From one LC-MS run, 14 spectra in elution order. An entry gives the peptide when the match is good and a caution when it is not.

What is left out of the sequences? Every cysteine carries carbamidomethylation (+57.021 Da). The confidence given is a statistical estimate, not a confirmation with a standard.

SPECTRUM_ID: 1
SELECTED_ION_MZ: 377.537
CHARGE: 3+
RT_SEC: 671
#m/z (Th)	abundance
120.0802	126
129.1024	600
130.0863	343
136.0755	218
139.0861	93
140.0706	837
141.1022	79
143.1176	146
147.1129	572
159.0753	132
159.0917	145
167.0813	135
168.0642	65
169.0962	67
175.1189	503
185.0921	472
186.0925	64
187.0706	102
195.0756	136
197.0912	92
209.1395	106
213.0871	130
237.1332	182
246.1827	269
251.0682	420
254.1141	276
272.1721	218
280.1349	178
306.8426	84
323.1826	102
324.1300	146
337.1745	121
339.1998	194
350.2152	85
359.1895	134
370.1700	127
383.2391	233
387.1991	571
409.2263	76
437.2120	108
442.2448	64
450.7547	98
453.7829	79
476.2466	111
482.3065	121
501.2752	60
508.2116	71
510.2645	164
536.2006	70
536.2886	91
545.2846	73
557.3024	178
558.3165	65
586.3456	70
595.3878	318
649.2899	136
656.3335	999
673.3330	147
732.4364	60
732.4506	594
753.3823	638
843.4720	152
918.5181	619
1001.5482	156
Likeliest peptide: ET[-18.0106]GEHLVHVK
Match probability: 50%
Not ruled out: ETGE[-18.0106]HLVHVK (prob. 35%)
Marked peaks, assuming the first: y1 at 147.1129 | y2 at 246.1827 | y3 at 383.2391 | y4 at 482.3065 | y5 at 595.3878 | y6 at 732.4506 | y8 at 918.5181 | y8(3+) at 306.8426 | y9 at 1001.5482 | y9(2+) at 501.2752 | b2 at 213.0871 | b5 at 536.2006 | b6 at 649.2899 | y1-H2O at 129.1024 | y1-NH3 at 130.0863 | y7-H2O at 843.4720 | y8-H2O(2+) at 450.7547 | b2-H2O at 195.0756 | a2 at 185.0921 | a5 at 508.2116 | GEH internal at 324.1300 | HLV internal at 350.2152 | GEHL internal at 437.2120

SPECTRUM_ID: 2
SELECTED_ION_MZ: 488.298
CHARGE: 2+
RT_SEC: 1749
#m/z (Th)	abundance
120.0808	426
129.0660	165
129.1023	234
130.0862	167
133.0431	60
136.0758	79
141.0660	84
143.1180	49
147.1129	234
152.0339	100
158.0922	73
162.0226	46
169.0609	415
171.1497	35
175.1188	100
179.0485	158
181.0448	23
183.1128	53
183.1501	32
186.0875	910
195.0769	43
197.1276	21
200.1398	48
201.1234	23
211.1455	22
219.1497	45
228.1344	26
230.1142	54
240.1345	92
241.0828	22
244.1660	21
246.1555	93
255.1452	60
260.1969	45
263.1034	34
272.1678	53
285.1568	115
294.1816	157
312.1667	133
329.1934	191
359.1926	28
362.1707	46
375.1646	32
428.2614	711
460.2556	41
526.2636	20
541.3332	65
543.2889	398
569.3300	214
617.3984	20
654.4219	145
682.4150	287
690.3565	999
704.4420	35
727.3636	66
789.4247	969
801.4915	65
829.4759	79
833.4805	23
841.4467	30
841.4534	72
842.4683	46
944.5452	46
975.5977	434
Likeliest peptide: K[+14.0157]ESPLLFK
Match probability: 90%
Not ruled out: -
Marked peaks: y1 at 147.1129 | y2 at 294.1816 | y5 at 617.3984 | y6 at 704.4420 | y7 at 833.4805 | b3 at 359.1926 | b5 at 569.3300 | b6 at 682.4150 | b7 at 829.4759 | y1-H2O at 129.1023 | y1-NH3 at 130.0862 | a2 at 244.1660 | a5 at 541.3332 | a6 at 654.4219 | a7 at 801.4915 | imm(F) at 120.0808

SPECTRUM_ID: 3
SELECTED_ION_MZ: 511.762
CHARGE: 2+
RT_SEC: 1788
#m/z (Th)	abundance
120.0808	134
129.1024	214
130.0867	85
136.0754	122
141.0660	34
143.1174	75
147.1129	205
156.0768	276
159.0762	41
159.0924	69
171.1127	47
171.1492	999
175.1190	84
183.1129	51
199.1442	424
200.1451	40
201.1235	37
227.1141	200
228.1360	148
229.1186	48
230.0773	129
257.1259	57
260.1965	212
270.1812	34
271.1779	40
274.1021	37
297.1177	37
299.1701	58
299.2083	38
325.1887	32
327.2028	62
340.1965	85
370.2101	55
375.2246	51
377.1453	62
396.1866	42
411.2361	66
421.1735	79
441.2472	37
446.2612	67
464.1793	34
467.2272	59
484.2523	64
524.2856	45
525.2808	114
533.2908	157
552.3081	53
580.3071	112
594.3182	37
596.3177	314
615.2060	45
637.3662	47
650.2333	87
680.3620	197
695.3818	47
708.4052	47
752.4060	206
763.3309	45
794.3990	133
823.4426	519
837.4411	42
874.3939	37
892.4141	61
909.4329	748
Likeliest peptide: IN[+0.9840]NFSADIK
Match probability: 98%
Not ruled out: -
Marked peaks: y1 at 147.1129 | y2 at 260.1965 | y3 at 375.2246 | y4 at 446.2612 | y5 at 533.2908 | y6 at 680.3620 | y7 at 794.3990 | y8 at 909.4329 | b2 at 229.1186 | b7 at 763.3309 | y1-H2O at 129.1024 | y1-NH3 at 130.0867 | a2 at 201.1235 | SAD internal at 274.1021 | N[+0.9840]NF internal at 377.1453 | FSAD internal at 421.1735 | N[+0.9840]NFS internal at 464.1793 | imm(F) at 120.0808

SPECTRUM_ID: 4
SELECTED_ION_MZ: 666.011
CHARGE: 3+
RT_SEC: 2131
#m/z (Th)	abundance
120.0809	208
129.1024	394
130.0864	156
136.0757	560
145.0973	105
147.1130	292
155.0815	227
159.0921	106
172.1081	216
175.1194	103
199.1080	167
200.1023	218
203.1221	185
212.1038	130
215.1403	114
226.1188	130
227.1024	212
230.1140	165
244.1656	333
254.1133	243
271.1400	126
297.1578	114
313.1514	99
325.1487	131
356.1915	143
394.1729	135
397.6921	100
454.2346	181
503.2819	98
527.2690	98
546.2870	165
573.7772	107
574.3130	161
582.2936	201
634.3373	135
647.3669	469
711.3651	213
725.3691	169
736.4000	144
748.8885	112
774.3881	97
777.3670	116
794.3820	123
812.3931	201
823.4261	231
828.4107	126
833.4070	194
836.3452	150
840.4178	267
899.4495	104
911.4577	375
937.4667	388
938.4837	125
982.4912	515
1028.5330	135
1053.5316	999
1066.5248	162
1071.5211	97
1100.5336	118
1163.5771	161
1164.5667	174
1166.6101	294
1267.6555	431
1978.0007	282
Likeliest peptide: QAAASATQTIAAAQ[+0.9840]HAASTPK
Match probability: 99%
Not ruled out: -
Marked peaks: y1 at 147.1130 | y2 at 244.1656 | y5 at 503.2819 | y6 at 574.3130 | y7(2+) at 356.1915 | y8 at 840.4178 | y9 at 911.4577 | y10 at 982.4912 | y11 at 1053.5316 | y11(2+) at 527.2690 | y12 at 1166.6101 | y13 at 1267.6555 | y13(2+) at 634.3373 | y15(2+) at 748.8885 | b2 at 200.1023 | b3 at 271.1400 | y1-H2O at 129.1024 | y1-NH3 at 130.0864 | b3-NH3 at 254.1133 | b4-NH3 at 325.1487 | b9-H2O at 812.3931 | a2 at 172.1081 | TP internal at 199.1080 | TQ-H2O internal at 212.1038 | TI internal at 215.1403 | TQ internal at 230.1140

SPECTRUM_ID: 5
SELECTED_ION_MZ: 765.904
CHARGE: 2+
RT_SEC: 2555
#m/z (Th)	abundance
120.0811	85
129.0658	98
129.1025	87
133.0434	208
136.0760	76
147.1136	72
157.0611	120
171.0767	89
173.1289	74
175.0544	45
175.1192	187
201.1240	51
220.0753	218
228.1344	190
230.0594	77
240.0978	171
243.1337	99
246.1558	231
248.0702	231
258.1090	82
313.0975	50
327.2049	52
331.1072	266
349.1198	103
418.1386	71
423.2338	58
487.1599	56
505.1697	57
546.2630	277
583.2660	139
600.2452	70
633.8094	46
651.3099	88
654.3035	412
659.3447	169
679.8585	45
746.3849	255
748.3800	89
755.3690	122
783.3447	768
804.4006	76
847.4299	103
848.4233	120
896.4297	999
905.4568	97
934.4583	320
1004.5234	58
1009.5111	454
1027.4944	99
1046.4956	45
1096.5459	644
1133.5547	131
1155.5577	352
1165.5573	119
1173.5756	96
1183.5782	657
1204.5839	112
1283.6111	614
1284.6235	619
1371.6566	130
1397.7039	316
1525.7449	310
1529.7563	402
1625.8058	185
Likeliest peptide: LNVAEVTQSEIAQ[+0.9840]K
Match probability: 40%
Not ruled out: LNVAEVTQ[+0.9840]SEIAQK (prob. 30%)
Marked peaks, assuming the first: y1 at 147.1136 | y7 at 804.4006 | y8 at 905.4568 | y9 at 1004.5234 | y10 at 1133.5547 | y11 at 1204.5839 | b2 at 228.1344 | b3 at 327.2049 | y1-H2O at 129.1025

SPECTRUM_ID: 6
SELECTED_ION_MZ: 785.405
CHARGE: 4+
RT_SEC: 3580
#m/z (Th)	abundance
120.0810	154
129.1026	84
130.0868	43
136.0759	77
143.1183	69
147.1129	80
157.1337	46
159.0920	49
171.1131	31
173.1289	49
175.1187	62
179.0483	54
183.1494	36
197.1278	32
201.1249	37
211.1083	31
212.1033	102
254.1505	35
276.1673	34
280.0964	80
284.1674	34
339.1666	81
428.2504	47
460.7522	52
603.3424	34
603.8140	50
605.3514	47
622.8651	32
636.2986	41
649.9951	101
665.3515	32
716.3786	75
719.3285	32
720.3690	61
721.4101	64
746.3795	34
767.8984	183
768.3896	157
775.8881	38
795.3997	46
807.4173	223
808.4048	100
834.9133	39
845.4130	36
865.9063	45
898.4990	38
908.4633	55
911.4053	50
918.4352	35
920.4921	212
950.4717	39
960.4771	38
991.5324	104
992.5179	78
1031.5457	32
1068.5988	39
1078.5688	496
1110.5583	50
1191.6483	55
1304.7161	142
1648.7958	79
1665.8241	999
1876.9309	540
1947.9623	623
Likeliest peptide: no confident match

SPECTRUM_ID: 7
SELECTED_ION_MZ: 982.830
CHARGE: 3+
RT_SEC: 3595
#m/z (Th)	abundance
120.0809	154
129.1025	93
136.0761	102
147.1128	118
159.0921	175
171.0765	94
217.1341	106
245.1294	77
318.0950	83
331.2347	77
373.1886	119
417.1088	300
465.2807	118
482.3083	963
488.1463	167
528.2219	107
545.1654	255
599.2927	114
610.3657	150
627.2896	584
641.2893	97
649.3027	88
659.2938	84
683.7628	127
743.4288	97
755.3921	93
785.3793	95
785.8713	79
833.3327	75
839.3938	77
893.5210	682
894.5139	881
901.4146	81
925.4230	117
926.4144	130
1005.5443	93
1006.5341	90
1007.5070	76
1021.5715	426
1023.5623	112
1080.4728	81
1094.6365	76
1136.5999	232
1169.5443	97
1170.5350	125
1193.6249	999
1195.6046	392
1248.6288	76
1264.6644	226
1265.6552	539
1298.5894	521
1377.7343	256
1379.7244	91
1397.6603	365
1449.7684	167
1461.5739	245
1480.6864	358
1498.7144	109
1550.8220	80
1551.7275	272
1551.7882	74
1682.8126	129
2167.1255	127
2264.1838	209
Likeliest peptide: FGGEHVPN[+0.9840]SPFQVTALAGDQPSVQPPLR
Match probability: 65%
Not ruled out: FGGEHVPNSPFQ[+0.9840]VTALAGDQPSVQPPLR (prob. 30%)
Marked peaks, assuming the first: y4 at 482.3083 | y5 at 610.3657 | y8 at 893.5210 | y9 at 1021.5715 | y10 at 1136.5999 | y11 at 1193.6249 | y12 at 1264.6644 | y13 at 1377.7343 | b5 at 528.2219 | b6 at 627.2896 | b9 at 926.4144 | b11 at 1170.5350 | b12 at 1298.5894 | b13 at 1397.6603 | b14 at 1498.7144 | b15(2+) at 785.3793 | b16 at 1682.8126 | y4-NH3 at 465.2807 | b12-NH3(2+) at 641.2893 | b14-H2O at 1480.6864 | b15-H2O at 1551.7275 | a6 at 599.2927 | PF-CO internal at 217.1341 | PF internal at 245.1294 | PFQ internal at 373.1886 | imm(F) at 120.0809

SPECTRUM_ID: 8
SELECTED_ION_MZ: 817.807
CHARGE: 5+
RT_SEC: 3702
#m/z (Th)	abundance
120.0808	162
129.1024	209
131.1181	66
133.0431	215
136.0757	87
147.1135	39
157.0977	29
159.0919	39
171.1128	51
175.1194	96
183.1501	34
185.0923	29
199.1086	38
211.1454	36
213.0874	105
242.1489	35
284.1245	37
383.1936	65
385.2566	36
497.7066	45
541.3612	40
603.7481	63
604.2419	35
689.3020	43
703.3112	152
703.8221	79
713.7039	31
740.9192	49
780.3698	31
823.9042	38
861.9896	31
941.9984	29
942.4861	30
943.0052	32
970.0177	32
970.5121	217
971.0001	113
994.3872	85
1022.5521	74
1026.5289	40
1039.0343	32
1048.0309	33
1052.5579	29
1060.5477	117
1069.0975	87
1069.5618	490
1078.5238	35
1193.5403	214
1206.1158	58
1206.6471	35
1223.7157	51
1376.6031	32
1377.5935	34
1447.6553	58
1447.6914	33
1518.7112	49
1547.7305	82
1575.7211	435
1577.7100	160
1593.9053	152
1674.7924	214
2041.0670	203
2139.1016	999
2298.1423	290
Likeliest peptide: KAPDAGGCLHADPDLGVLCPTGCQ[+0.9840]LQEALLQQERPIR
Match probability: 90%
Not ruled out: -
Marked peaks: y1 at 175.1194 | y3 at 385.2566 | y4 at 541.3612 | y10 at 1223.7157 | y12(2+) at 740.9192 | y13 at 1593.9053 | y14(2+) at 861.9896 | y15(2+) at 941.9984 | y16(2+) at 970.5121 | y17 at 2041.0670 | y18(2+) at 1069.5618 | y19 at 2298.1423 | y20(2+) at 1206.1158 | b11 at 1078.5238 | b12 at 1193.5403 | b14(2+) at 703.3112 | b15 at 1518.7112 | b16 at 1575.7211 | b17 at 1674.7924 | y18-H2O(2+) at 1060.5477 | a16 at 1547.7305 | GV-CO internal at 129.1024 | GV internal at 157.0977 | LG internal at 171.1128 | PI-CO internal at 183.1501 | PD-CO internal at 185.0923 | PT internal at 199.1086 | PI internal at 211.1454 | PD internal at 213.0874 | LQ internal at 242.1489 | APD internal at 284.1245 | PDLG internal at 383.1936 | imm(C(cam)) at 133.0431

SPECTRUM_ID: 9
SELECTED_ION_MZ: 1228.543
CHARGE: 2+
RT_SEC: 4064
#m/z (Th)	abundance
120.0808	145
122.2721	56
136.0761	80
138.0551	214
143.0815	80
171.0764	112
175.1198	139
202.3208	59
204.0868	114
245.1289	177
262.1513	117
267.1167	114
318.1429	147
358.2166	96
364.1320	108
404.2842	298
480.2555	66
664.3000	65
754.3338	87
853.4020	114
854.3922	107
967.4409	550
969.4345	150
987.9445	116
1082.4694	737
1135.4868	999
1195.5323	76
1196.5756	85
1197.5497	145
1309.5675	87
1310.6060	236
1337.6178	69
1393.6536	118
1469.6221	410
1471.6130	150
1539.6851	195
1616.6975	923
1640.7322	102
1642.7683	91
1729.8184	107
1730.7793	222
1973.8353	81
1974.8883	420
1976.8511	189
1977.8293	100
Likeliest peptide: FSTM[+15.9949]PFLFCNIN[+0.9840]NVCNFASR
Match probability: 65%
Not ruled out: FSTMP[+15.9949]FLFCNIN[+0.9840]NVCNFASR (prob. 30%)
Marked peaks, assuming the first: y1 at 175.1198 | y2 at 262.1513 | y4 at 480.2555 | y6 at 754.3338 | y7 at 853.4020 | y8 at 967.4409 | y9 at 1082.4694 | y10 at 1195.5323 | y12 at 1469.6221 | y13 at 1616.6975 | b16 at 1976.8511 | y2-NH3 at 245.1289 | b3-H2O at 318.1429 | b8-H2O at 969.4345 | b12-H2O at 1471.6130 | imm(F) at 120.0808

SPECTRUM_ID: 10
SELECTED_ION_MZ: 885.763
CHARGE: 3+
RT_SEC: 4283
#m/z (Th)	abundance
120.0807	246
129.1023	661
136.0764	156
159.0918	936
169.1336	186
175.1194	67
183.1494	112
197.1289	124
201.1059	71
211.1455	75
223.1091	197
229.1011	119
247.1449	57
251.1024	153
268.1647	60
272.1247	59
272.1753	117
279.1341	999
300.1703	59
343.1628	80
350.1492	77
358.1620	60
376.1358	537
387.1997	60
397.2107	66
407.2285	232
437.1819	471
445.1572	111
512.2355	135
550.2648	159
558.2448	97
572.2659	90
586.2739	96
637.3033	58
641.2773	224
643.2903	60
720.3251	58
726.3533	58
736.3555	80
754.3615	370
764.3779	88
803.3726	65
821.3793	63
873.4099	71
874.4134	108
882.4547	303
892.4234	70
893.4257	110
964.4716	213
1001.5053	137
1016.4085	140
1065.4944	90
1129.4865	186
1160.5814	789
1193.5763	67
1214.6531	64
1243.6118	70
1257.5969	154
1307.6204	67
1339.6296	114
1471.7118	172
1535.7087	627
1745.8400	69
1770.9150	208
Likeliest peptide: SYWLSTTAPLPMM[+15.9949]PVAEDEIKPY
Match probability: 90%
Not ruled out: SYWLSTTAPLPM[+15.9949]MPVAEDEIKPY (prob. 5%)
Marked peaks, assuming the first: y2 at 279.1341 | y3 at 407.2285 | y6 at 764.3779 | y7 at 893.4257 | y8 at 964.4716 | y10 at 1160.5814 | y11 at 1307.6204 | y13 at 1535.7087 | y15 at 1745.8400 | b2 at 251.1024 | b3 at 437.1819 | b4 at 550.2648 | b5 at 637.3033 | y11-CH4SO at 1243.6118 | y13-CH4SO at 1471.7118 | b7-H2O at 821.3793 | b8-H2O at 892.4234 | a2 at 223.1091 | PV-CO internal at 169.1336 | PL-CO internal at 183.1494 | PV internal at 197.1289 | PM-CO internal at 201.1059 | PL internal at 211.1455 | PM internal at 229.1011 | PVA internal at 268.1647 | WL-CO internal at 272.1753 | WL internal at 300.1703 | YW internal at 350.1492 | DEI internal at 358.1620 | PMM[+15.9949] internal at 376.1358 | WLS internal at 387.1997 | PVAE internal at 397.2107 | AEDE internal at 445.1572 | PVAED internal at 512.2355 | PLPMM[+15.9949] internal at 586.2739 | PVAEDE internal at 641.2773 | PMM[+15.9949]PVA internal at 643.2903 | imm(Y) at 136.0764 | imm(W) at 159.0918

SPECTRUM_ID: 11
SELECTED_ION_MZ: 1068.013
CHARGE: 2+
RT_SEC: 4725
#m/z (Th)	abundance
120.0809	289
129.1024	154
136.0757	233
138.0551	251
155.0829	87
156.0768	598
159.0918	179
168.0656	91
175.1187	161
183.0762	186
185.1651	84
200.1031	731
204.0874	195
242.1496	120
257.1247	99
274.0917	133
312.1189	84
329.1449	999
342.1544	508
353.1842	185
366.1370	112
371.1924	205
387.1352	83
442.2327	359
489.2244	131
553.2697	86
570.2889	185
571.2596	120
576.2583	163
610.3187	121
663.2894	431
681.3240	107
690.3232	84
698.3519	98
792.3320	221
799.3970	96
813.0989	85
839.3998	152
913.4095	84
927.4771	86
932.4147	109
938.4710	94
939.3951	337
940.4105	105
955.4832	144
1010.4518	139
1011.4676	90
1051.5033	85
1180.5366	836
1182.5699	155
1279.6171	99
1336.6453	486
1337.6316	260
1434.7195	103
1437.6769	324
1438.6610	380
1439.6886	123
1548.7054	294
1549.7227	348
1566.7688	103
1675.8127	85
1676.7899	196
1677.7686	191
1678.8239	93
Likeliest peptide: AQELQQTGVLGAFESSFWH
Match probability: 99%
Not ruled out: -
Marked peaks: y1 at 156.0768 | y2 at 342.1544 | y3 at 489.2244 | y4 at 576.2583 | y5 at 663.2894 | y6 at 792.3320 | y7 at 939.3951 | y8 at 1010.4518 | y10 at 1180.5366 | y11 at 1279.6171 | y12 at 1336.6453 | y13 at 1437.6769 | b2 at 200.1031 | b3 at 329.1449 | b4 at 442.2327 | b5 at 570.2889 | b6 at 698.3519 | b7 at 799.3970 | b9 at 955.4832 | y14-NH3 at 1548.7054 | y15-H2O at 1675.8127 | y15-NH3 at 1676.7899 | b2-NH3 at 183.0762 | b3-NH3 at 312.1189 | b5-NH3 at 553.2697 | b6-NH3 at 681.3240 | b8-NH3 at 839.3998 | b9-NH3 at 938.4710 | LQ internal at 242.1496 | QQ internal at 257.1247 | QEL-H2O internal at 353.1842 | QEL internal at 371.1924 | imm(F) at 120.0809 | imm(W) at 159.0918

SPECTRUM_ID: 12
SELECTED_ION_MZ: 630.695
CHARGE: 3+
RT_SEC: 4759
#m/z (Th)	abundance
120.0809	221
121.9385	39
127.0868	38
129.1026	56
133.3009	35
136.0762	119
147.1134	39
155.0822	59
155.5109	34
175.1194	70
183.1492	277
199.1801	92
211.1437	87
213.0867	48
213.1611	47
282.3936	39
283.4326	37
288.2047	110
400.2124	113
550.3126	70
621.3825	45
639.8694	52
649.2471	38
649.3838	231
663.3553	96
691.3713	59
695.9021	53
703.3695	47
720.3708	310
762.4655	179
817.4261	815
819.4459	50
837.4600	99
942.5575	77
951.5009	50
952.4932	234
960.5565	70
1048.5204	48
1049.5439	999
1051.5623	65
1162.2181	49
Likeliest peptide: not identified

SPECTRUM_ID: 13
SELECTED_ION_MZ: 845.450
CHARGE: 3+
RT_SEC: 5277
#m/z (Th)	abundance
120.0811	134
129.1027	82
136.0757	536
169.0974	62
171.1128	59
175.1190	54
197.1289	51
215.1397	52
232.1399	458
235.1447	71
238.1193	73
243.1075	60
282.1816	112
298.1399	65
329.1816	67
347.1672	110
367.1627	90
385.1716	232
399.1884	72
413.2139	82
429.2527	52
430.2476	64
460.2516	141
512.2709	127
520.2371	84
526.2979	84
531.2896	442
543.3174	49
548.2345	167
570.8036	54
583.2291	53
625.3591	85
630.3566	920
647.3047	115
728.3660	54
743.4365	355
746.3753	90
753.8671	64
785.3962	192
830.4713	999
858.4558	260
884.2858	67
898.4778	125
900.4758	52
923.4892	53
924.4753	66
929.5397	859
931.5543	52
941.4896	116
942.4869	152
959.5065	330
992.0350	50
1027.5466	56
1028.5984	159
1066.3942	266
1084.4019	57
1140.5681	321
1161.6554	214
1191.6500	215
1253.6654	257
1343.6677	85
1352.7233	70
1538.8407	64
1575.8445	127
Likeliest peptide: N[+0.9840]SITLTNLTPGTEYVVSIVALN[+0.9840]GR
Match probability: 90%
Not ruled out: -
Marked peaks: y1 at 175.1190 | y2 at 232.1399 | y3 at 347.1672 | y4 at 460.2516 | y5 at 531.2896 | y6 at 630.3566 | y7 at 743.4365 | y8 at 830.4713 | y9 at 929.5397 | y15 at 1575.8445 | b8 at 858.4558 | b9 at 959.5065 | b13 at 1343.6677 | b3-H2O at 298.1399 | b4-H2O at 399.1884 | b5-H2O at 512.2709 | b9-H2O at 941.4896 | VA internal at 171.1128 | IT-H2O internal at 197.1289 | IT internal at 215.1397 | LTN internal at 329.1816 | PGTE internal at 385.1716 | PGTEY internal at 548.2345 | PGTEYV internal at 647.3047 | imm(Y) at 136.0757

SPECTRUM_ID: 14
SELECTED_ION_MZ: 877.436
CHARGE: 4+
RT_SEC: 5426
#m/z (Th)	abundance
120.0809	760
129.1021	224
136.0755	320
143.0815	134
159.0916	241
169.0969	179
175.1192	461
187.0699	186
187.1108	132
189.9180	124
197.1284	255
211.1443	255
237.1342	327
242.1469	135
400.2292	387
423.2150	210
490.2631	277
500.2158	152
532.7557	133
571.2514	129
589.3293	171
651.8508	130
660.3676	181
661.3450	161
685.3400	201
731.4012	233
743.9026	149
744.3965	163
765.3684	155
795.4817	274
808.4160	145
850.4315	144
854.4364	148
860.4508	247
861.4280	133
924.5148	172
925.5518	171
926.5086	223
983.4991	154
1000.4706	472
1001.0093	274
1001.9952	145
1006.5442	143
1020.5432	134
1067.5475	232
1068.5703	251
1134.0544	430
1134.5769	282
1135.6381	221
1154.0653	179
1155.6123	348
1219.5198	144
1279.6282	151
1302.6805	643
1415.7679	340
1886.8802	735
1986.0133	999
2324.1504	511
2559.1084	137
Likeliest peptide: VHWVYQLGEAGPAVLSIDEDIGEQFAAVSLDR with a sodium ion in place of a proton (+21.982 Da) (unlocalised)
Match probability: 40%
Not ruled out: -
Marked peaks: y1 at 175.1192 | y4 at 490.2631 | y5 at 589.3293 | y6 at 660.3676 | y7 at 731.4012 | y9 at 1006.5442 | y17 at 1886.8802 | y18(2+) at 1000.4706 | y21(2+) at 1134.0544 | y22 at 2324.1504 | b2 at 237.1342 | b3 at 423.2150 | b5 at 685.3400 | b8 at 983.4991 | b16(2+) at 854.4364 | y8-H2O at 860.4508 | y22-NH3(2+) at 1154.0653 | AA internal at 143.0815 | PA internal at 169.0969 | GE internal at 187.0699 | imm(F) at 120.0809 | imm(Y) at 136.0755 | imm(W) at 159.0916

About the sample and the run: This one is from Homo sapiens. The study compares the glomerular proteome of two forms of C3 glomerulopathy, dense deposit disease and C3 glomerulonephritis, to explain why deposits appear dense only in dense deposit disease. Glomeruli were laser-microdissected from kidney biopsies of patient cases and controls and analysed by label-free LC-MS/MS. The sample: material: laser-microdissected glomeruli (FFPE kidney biopsy). Digested with trypsin.